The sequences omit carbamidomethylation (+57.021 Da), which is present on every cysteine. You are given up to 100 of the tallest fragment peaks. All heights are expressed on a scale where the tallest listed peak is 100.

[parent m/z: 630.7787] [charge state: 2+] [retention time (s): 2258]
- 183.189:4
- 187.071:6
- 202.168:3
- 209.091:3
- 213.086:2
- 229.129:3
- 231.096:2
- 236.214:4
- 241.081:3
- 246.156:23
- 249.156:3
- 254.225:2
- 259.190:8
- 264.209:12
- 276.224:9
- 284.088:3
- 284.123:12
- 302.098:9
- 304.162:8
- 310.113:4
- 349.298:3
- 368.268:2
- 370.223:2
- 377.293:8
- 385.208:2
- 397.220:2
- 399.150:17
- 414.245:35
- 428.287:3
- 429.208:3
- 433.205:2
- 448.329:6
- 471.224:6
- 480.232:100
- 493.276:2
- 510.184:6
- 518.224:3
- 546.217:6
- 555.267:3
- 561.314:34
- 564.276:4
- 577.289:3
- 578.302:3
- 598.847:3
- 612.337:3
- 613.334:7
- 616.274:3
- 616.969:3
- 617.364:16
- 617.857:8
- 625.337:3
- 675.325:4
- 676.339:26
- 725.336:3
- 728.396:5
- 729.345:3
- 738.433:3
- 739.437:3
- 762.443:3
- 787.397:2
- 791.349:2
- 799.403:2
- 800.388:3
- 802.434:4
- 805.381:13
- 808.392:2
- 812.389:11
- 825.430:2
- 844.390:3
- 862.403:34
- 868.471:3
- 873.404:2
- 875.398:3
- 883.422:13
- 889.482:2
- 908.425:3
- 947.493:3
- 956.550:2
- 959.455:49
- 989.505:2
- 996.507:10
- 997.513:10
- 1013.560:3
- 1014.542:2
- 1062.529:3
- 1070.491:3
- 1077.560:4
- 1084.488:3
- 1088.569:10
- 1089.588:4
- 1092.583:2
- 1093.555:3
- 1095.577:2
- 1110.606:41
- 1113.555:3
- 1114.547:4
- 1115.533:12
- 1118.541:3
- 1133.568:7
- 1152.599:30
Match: (carb)-EEPGEDFPAAR
Probability correct: 0.99
Lower-ranked matches: none found
Modifications: carbamylation on the N-terminus | Formula: C53H77N15O21 | Mass error: +0.8 ppm | Intensity explained: 48% | Backbone bonds with an ion: 7 of 10 | Species: Homo sapiens | Precursor neutral mass: 1259.543 Da
Interpreted peaks: y2 at 246.156; y4 at 414.245; y5 at 561.314; y6 at 676.339; y7 at 805.381; y8 at 862.403; y9 at 959.455; y9(2+) at 480.232; b2 at 302.098; b3 at 399.150; y2-NH3 at 229.129; y4-NH3 at 397.220; y8-H2O at 844.390; y9-H2O(2+) at 471.224; y10-H2O at 1070.491; b2-H2O at 284.088; int GE at 187.071; int EPG at 284.123; int PGEDF at 546.217

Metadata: Sample: Homo sapiens. Sample details: strain: BT-474; material: cultured breast cancer cells; extract: full proteome, hydrophilic strong anion exchange fractionation; fraction: 18. The enzyme used for digestion was trypsin. Fragment ions were generated by HCD.